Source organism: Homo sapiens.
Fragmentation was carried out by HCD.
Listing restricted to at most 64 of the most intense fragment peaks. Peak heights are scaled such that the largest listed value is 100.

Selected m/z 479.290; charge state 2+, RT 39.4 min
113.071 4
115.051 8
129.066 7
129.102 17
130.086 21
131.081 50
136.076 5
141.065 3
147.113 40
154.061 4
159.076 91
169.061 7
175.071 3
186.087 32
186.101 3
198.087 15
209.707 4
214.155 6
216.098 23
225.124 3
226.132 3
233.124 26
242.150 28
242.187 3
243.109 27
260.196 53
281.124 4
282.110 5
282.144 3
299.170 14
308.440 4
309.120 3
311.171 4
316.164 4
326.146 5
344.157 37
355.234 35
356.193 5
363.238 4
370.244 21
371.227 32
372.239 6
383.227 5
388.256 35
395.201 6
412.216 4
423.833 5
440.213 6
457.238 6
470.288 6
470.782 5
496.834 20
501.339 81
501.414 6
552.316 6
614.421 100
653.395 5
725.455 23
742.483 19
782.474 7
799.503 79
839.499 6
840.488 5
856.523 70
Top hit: TGGQLLQLK
Match probability: 0.99
Modifications: none
Chemical formula: C42H76N12O13
Theoretical neutral mass: 956.5655 Da
Protein match: Nucleoporin p58/p45 (NUP58, Q9BVL2)
Location: 580-588
Measured neutral mass: 956.565 Da
Order taken from the database: none
Fragment annotation:
115.05	GG internal
129.10	y1-H2O
130.09	y1-NH3
131.08	a2
141.07	b2-H2O
147.11	y1
159.08	b2
186.09	GQ internal
198.09	b3-H2O
214.16	QL-CO internal
216.10	b3
242.15	QL internal
242.19	y2-H2O
243.11	GGQ internal
260.20	y2
299.17	GQL internal
316.16	a4
326.15	b4-H2O
344.16	b4
355.23	QLL internal
356.19	GGQL internal
370.24	y3-H2O
371.23	y3-NH3
388.26	y3
440.21	b5-NH3
457.24	b5
470.29	parent-H2O^2+
470.78	parent-NH3^2+
501.34	y4
552.32	b6-H2O
614.42	y5
725.46	y6-NH3
742.48	y6
782.47	y7-NH3
799.50	y7
839.50	y8-NH3
856.52	y8